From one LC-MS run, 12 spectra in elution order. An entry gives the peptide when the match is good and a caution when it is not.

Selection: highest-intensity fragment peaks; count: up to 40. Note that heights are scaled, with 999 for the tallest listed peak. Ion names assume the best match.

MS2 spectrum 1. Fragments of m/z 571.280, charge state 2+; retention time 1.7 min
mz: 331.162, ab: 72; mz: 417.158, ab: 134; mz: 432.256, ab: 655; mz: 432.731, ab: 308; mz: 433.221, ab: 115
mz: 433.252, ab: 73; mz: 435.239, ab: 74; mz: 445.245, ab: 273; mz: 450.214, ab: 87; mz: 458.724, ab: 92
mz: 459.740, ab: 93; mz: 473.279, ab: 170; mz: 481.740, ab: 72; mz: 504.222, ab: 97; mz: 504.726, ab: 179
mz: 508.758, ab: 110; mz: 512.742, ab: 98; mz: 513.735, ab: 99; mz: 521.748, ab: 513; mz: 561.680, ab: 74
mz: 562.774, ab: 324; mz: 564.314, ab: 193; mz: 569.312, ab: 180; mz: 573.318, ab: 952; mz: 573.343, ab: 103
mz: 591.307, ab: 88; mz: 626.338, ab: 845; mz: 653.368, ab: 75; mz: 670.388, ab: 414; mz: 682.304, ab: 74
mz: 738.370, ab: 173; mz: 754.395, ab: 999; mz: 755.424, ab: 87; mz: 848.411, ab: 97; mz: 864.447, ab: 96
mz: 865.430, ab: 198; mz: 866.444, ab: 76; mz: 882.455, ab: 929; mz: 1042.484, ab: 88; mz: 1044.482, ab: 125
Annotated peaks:
m/z 432.26: y4
m/z 569.31: y5
m/z 626.34: y6
m/z 754.40: y7
m/z 882.46: y8
m/z 1042.48: y9
m/z 521.75: y9++
m/z 864.45: y8-H2O
m/z 865.43: y8-NH3
m/z 433.22: y8-NH3++
m/z 512.74: y9-H2O++
m/z 417.16: int(C(+57.02)QQ)
First choice: VC(+57.02)QQGHGSIR
Match probability: 0.99
Modifications: carbamidomethylation on C2 | Molecular formula: C45H76N18O15S | Theoretical neutral mass: 1140.5458 Da | Backbone bonds with an ion: 6 of 9 | Residues whose order the peaks leave open: G7-R10

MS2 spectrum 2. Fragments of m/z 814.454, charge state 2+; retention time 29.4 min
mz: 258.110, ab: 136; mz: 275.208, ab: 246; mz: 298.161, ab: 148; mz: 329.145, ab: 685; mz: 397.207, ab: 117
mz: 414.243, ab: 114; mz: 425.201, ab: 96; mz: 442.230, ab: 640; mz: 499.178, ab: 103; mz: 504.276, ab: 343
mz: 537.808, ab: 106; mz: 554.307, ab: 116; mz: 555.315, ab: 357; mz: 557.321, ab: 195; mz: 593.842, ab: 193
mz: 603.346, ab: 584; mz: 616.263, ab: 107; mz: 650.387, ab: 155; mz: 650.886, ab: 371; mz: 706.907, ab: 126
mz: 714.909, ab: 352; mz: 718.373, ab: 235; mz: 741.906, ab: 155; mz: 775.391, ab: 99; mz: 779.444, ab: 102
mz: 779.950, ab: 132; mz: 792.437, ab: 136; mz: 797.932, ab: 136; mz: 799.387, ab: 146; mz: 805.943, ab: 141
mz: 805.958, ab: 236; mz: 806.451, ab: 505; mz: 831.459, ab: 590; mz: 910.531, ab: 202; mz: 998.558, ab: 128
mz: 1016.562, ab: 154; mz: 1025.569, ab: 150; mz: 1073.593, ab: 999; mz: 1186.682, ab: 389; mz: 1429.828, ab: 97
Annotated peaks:
m/z 275.21: y2
m/z 504.28: y5
m/z 603.35: y6
m/z 718.37: y7
m/z 831.46: y8
m/z 1016.56: y9
m/z 1073.59: y10
m/z 1186.68: y11
m/z 593.84: y11++
m/z 650.39: y12++
m/z 714.91: y13++
m/z 329.15: b3
m/z 442.23: b4
m/z 555.32: b5
m/z 910.53: b8
m/z 1025.57: b9
m/z 998.56: y9-H2O
m/z 425.20: b4-NH3
m/z 779.44: b7-H2O
m/z 554.31: b10-NH3++
m/z 805.94: prec-NH3++
m/z 258.11: int(QE)
First choice: AQEIIGK(+57.02)LDVGGDKK
Match probability: 0.75
Lower-ranked matches: another sequence or form - 0.25

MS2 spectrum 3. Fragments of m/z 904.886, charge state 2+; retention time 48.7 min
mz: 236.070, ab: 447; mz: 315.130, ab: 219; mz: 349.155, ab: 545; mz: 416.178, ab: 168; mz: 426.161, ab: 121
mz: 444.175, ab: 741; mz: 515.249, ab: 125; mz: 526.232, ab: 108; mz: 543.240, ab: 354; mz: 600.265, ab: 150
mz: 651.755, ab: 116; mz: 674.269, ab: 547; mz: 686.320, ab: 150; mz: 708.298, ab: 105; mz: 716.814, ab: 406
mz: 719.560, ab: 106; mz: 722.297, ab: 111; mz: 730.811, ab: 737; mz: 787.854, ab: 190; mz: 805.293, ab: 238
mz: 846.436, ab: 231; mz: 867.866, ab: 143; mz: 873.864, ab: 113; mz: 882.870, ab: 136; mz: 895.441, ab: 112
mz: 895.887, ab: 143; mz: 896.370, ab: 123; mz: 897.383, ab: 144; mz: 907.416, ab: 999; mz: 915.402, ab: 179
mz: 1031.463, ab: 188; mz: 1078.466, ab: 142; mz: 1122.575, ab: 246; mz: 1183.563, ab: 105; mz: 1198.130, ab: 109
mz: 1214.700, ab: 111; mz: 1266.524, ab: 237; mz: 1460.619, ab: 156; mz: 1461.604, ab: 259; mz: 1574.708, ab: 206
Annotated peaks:
m/z 236.07: y2
m/z 349.16: y3
m/z 915.40: y8
m/z 1078.47: y9
m/z 1266.52: y11
m/z 315.13: b3
m/z 444.18: b4
m/z 543.24: b5
m/z 600.27: b6
m/z 674.27: b12++
m/z 1460.62: b13
m/z 730.81: b13++
m/z 897.38: y8-H2O
m/z 426.16: b4-H2O
m/z 722.30: b13-NH3++
m/z 416.18: a4
m/z 515.25: a5
m/z 895.89: prec-H2O++
m/z 896.37: prec-NH3++
First choice: ADQEVGMYSHDNIIC(+57.02)G
Match probability: 0.99
Modifications: carbamidomethylation on C15 | Molecular formula: C74H113N21O28S2 | Theoretical neutral mass: 1807.7505 Da | Backbone bonds with an ion: 9 of 15 | Residues whose order the peaks leave open: A1-Q3, S9-N12, C15-G16

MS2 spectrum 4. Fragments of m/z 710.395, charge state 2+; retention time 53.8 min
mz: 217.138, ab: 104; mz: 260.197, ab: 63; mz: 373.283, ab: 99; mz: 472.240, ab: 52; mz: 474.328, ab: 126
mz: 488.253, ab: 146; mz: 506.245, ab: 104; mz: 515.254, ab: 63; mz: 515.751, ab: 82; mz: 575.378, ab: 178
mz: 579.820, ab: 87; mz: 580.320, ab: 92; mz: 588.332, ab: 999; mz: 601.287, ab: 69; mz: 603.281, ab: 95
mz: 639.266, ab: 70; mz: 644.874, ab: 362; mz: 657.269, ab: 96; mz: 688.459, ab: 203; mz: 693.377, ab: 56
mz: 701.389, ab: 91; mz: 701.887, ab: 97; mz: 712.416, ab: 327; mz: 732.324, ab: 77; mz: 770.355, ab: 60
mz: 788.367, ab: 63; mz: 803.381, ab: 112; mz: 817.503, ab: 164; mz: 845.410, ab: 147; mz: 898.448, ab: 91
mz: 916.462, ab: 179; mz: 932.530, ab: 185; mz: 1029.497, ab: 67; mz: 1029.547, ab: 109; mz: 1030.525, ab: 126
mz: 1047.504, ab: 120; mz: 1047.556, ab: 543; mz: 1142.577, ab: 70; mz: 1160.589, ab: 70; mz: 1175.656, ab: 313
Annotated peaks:
m/z 260.20: y2
m/z 373.28: y3
m/z 474.33: y4
m/z 575.38: y5
m/z 688.46: y6
m/z 817.50: y7
m/z 932.53: y8
m/z 1047.56: y9
m/z 1175.66: y10
m/z 588.33: y10++
m/z 644.87: y11++
m/z 488.25: b4
m/z 603.28: b5
m/z 732.32: b6
m/z 845.41: b7
m/z 1047.50: b9
m/z 1160.59: b10
m/z 1029.55: y9-H2O
m/z 1030.53: y9-NH3
m/z 579.82: y10-NH3++
m/z 1029.50: b9-H2O
m/z 515.25: b9-H2O++
m/z 1142.58: b10-H2O
m/z 217.14: a2
m/z 701.39: prec-H2O++
m/z 701.89: prec-NH3++
m/z 472.24: int(LKDD)
m/z 515.75: b9-H2O++ iso1
m/z 580.32: y10-NH3++ iso1
First choice: MLKDDELTTLIK
Match probability: 0.75
Lower-ranked matches: another sequence or form - 0.25

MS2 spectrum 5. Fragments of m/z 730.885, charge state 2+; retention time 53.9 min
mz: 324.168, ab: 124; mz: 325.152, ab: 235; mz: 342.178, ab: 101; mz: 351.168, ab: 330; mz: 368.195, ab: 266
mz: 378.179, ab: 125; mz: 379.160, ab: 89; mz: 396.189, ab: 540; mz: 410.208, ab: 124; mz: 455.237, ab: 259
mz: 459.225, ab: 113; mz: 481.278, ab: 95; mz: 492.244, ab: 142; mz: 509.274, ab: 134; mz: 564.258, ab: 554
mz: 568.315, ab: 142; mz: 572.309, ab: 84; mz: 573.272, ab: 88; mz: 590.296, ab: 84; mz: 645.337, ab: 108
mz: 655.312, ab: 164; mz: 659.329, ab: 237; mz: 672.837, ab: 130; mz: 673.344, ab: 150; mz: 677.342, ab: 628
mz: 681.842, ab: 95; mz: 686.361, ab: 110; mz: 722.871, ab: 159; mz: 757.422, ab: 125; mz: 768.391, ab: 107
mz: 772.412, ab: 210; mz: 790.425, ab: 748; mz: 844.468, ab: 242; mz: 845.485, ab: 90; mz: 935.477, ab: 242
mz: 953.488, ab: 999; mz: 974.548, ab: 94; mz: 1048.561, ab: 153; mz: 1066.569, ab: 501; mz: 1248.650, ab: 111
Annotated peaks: nothing assigned
First choice: not identified

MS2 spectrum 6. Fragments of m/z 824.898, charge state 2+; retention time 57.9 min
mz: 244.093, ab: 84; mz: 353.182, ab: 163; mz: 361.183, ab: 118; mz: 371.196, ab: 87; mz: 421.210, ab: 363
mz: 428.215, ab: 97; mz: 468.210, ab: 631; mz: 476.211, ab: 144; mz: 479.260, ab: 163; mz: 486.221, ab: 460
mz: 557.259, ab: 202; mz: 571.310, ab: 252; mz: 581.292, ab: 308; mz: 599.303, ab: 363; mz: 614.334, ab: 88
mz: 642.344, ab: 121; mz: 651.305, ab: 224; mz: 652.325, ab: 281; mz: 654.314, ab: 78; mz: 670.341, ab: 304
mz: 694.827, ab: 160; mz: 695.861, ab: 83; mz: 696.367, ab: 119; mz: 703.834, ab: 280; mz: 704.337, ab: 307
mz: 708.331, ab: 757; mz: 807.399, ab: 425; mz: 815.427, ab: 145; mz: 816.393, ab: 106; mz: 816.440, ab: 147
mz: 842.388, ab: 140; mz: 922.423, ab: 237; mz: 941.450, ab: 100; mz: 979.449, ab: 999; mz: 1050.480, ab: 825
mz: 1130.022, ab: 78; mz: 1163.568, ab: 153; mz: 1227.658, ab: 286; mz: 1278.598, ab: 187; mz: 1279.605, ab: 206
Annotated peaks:
m/z 479.26: y4
m/z 651.31: y6
m/z 708.33: y7
m/z 807.40: y8
m/z 922.42: y9
m/z 979.45: y10
m/z 1050.48: y11
m/z 1163.57: y12
m/z 1278.60: y13
m/z 703.83: y14++
m/z 371.20: b3
m/z 486.22: b4
m/z 599.30: b5
m/z 670.34: b6
m/z 842.39: b8
m/z 941.45: b9
m/z 694.83: y14-H2O++
m/z 353.18: b3-H2O
m/z 468.21: b4-H2O
m/z 581.29: b5-H2O
m/z 652.33: b6-H2O
m/z 571.31: a5
m/z 642.34: a6
m/z 244.09: int(QD)
m/z 428.22: int(QDLA)
m/z 704.34: y14++ iso1
m/z 1279.61: y13 iso1
First choice: Q(+0.98)IQDLAGDVGGDAFNK
Match probability: 0.99
Modifications: deamidation on Q1 | Molecular formula: C70H109N19O27 | Theoretical neutral mass: 1647.7740 Da | Backbone bonds with an ion: 10 of 15 | Residues whose order the peaks leave open: Q1-I2, G11-D12, A13-K16

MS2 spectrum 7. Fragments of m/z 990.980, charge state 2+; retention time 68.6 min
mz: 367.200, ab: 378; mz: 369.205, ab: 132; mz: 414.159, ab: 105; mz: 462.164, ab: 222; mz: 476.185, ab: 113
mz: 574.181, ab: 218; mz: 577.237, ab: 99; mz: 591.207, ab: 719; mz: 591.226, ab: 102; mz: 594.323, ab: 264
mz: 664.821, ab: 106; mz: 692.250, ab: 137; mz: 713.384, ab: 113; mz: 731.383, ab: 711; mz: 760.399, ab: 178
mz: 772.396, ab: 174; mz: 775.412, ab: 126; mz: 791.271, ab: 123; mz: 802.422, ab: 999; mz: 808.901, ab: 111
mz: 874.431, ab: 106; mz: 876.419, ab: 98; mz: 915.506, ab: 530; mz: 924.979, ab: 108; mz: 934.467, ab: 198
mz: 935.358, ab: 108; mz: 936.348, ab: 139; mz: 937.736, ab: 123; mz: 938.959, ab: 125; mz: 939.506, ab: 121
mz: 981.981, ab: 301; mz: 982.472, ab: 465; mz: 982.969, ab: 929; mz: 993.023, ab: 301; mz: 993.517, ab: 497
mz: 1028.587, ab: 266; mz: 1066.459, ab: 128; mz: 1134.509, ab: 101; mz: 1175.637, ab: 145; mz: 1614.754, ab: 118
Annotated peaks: nothing assigned
First choice: not identified

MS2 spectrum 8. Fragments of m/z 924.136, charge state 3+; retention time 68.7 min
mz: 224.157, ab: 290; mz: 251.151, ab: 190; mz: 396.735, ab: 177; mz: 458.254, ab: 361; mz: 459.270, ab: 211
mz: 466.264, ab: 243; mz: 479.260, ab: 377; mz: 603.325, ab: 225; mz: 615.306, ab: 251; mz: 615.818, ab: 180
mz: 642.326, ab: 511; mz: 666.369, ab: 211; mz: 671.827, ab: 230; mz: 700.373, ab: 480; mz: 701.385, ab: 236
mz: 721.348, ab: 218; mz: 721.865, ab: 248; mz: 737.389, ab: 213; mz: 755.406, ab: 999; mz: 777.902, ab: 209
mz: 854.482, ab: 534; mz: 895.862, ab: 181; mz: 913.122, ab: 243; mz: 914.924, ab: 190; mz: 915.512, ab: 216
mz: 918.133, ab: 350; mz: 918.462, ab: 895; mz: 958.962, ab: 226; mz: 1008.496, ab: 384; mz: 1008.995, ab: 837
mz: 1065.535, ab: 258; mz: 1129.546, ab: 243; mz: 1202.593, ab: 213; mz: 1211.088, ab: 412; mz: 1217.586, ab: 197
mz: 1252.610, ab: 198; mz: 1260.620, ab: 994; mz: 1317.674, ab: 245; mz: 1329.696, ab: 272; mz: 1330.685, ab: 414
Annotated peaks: nothing assigned
First choice: not identified

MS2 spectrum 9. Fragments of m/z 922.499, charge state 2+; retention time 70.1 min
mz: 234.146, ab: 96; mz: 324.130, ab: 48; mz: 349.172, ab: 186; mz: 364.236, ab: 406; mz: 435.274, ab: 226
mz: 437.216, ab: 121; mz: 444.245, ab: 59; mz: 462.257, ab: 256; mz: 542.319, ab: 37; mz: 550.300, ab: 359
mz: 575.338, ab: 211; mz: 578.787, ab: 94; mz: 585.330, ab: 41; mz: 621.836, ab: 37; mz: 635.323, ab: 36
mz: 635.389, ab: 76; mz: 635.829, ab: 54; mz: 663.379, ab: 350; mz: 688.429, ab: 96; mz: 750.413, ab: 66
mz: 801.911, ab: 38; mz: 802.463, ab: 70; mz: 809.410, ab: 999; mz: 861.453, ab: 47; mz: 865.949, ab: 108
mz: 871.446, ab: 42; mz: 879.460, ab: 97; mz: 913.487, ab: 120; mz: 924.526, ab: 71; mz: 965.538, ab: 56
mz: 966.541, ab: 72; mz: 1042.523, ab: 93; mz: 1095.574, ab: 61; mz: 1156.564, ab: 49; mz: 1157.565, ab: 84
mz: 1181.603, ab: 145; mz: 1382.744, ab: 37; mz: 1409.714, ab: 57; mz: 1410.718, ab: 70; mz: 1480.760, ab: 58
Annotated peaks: nothing assigned
First choice: unknown

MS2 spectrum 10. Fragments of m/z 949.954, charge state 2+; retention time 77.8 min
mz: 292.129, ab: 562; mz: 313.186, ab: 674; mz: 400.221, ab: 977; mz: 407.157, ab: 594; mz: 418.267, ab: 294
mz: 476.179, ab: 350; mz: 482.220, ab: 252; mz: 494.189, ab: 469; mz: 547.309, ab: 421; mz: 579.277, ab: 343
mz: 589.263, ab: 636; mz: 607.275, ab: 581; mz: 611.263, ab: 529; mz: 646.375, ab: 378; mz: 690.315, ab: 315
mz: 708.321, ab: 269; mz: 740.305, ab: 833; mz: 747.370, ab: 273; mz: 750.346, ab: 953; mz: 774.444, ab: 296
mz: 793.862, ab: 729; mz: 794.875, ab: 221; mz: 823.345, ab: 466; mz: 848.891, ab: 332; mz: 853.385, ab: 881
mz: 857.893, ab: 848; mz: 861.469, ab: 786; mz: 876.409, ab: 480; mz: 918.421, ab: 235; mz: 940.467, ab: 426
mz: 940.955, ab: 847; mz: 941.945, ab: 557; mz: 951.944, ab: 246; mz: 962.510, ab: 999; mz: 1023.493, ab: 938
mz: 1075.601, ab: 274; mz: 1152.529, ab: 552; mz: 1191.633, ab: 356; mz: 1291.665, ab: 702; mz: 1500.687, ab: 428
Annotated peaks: nothing assigned
First choice: unassigned

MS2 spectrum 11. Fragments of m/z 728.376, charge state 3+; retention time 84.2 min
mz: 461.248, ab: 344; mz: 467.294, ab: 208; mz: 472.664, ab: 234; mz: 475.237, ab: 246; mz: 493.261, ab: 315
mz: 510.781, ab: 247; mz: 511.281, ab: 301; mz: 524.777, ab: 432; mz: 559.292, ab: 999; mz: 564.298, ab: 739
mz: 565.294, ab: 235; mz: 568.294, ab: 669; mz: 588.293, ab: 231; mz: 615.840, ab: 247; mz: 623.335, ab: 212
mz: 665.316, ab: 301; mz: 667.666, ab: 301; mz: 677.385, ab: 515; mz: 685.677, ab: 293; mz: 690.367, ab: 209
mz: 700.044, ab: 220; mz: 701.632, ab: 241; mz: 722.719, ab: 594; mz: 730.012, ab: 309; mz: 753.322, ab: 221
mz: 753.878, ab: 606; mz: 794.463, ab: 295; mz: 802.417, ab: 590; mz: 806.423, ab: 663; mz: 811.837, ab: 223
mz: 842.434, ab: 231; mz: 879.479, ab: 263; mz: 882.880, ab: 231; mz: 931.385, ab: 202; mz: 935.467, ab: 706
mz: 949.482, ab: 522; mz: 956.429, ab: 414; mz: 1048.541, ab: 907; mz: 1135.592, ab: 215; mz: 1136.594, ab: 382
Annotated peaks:
m/z 493.26: y5
m/z 564.30: y6
m/z 677.39: y7
m/z 806.42: y8
m/z 935.47: y9
m/z 802.42: b7
m/z 949.48: b8
m/z 475.24: b8++
m/z 1048.54: b9
m/z 524.78: b9++
m/z 1135.59: b10
m/z 568.29: b10++
m/z 753.88: b13++
m/z 559.29: b10-H2O++
m/z 615.84: b11-H2O++
First choice: PPVEHELFVSLEEIASGTTK
Match probability: 0.90
Modifications: none | Molecular formula: C98H155N23O33 | Theoretical neutral mass: 2182.1158 Da | Backbone bonds with an ion: 9 of 19 | Residues whose order the peaks leave open: P1-L7, S16-K20

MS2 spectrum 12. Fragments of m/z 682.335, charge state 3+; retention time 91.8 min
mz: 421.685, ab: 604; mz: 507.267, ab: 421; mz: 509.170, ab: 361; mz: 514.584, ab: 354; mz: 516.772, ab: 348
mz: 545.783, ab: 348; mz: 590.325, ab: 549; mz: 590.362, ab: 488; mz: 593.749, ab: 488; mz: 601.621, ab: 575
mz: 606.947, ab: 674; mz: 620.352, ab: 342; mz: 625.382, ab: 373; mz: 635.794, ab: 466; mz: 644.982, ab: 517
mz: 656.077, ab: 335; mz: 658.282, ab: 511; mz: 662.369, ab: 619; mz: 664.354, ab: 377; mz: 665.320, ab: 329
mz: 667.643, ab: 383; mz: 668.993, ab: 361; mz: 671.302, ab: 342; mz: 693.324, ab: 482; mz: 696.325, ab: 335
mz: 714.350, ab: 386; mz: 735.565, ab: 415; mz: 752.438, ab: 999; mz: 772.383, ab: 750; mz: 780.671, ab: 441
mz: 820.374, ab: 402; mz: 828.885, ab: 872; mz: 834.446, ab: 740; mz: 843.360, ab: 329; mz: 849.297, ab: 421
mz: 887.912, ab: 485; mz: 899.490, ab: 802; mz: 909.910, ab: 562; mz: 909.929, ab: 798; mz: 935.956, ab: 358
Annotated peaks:
m/z 772.38: y7
m/z 935.96: y19++
First choice: SSDAGGTGLPTNSKPLEDNGK
Match probability: 0.25
Lower-ranked matches: LLYDLADLFPGQATVGASR and a calcium ion in place of two protons (+37.947 Da), position not fixed by the fragments - 0.25; another sequence or form - 0.50
Different peptides fit this precursor.

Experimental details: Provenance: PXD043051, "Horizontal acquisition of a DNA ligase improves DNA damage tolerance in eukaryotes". Biological source: Adineta vaga. Proteins were cut into peptides with trypsin. What were the spectra measured on? timsTOF Pro.